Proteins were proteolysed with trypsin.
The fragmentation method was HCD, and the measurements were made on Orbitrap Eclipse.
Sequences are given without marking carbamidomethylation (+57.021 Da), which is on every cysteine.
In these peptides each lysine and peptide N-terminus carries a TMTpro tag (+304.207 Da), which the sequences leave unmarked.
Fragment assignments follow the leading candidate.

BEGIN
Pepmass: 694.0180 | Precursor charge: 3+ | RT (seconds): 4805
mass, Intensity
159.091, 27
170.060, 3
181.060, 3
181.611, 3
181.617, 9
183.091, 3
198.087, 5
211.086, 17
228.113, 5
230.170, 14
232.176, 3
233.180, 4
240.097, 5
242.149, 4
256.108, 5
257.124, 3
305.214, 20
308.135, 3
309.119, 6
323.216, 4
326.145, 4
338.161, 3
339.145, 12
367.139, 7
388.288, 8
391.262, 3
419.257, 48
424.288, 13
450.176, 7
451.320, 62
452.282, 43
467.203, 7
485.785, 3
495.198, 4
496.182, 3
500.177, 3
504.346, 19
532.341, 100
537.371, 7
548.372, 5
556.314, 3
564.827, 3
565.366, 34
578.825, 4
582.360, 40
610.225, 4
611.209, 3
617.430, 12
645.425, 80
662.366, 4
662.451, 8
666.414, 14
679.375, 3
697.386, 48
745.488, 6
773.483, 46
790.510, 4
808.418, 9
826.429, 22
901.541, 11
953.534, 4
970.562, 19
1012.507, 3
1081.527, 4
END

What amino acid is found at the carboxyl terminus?
The residue is lysine (K).

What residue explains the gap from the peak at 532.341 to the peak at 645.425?
The spacing comes out at 113.084. That corresponds to leucine or isoleucine (L/I), residue mass 113.084.

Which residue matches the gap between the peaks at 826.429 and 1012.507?
A gap of 186.078 fits tryptophan (W), residue mass 186.079.

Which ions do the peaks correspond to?
y1 +K 451.320, y2 +M 582.360, y3 +D 697.386, y4 +E 826.429, y5 +W 1012.507, b1 +N 419.257, b2 +L 532.341, b3 +L 645.425, b4 +Q 773.483, b5 +Q 901.541, y3-H2O 679.375, y4-H2O 808.418, y6-H3PO4 1081.527, b6-H3PO4 970.562, a1 391.262, a2 504.346, a3 617.430, a4 745.488, LQ internal 242.149, QQ internal 257.124, Imm-W 159.091, intact tag 305.214

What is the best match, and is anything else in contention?
NLLQQS[Phospho]WEDMK
Confidence in the match: 99%

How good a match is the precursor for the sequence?
Compared with the calculated m/z (694.0192), the error amounts to -1.7 ppm.

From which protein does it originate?
Disks large homolog 5 (DLG5, Q8TDM6), residues 259 to 269.

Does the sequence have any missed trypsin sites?
No.

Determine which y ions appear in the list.
y1, y2, y3, y4 and y5.